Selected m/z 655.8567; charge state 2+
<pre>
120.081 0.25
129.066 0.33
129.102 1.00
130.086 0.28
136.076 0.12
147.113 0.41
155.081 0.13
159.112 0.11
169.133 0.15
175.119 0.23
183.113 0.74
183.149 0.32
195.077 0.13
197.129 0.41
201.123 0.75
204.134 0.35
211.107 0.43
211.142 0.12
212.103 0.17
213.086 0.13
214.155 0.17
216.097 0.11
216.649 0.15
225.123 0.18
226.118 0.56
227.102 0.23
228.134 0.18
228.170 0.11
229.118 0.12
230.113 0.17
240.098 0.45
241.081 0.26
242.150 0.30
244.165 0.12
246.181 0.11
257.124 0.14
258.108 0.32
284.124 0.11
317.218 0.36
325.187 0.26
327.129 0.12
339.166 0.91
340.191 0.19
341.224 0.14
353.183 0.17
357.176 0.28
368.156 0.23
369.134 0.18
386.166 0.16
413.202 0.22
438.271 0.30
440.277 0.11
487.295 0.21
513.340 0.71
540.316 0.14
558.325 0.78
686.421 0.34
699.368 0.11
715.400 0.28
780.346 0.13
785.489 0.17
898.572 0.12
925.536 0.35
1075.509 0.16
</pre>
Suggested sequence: QEQPISDPVLGK (confidence 0.90)
Chemical formula: C57H95N15O20
Precursor mass error: +8.4 ppm
Intensity explained: 32%
Cleavages seen: 7 of 11
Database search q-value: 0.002
Measured neutral mass: 1309.699 Da
Order taken from the database: Q1-E2, P4-I5, S6-D7, P8-V9
Peak assignments: {"129.102": "y1-H2O+", "130.086": "y1-NH3+", "147.113": "y1+", "204.134": "y2+", "230.113": "a2+", "240.098": "b2-H2O+", "241.081": "b2-NH3+", "258.108": "b2+", "317.218": "y3+", "368.156": "b3-H2O+", "386.166": "b3+", "413.202": "internal-PISD", "513.340": "y5+", "715.400": "y7+", "780.346": "b7-H2O+", "925.536": "y9+"}
Apparently also in the isolation window: EVQLQQSGAELVKPGASVK (3+, m/z 656.70): b2+ 229.118, y2+ 246.181, b3+ 357.176, y6+ 558.325, y7+ 686.421, y8+ 785.489, y9+ 898.572

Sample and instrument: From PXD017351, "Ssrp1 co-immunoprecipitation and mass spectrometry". Origin (species): Mus musculus. Conditions of this sample: strain: E14 embryonic stem cells; material: cells; treatment: bait: 3HA-Ssrp1; extract: anti-HA immunoprecipitation. Digestion was done with trypsin. Acquisition details: instrument Q Exactive, fragmentation HCD.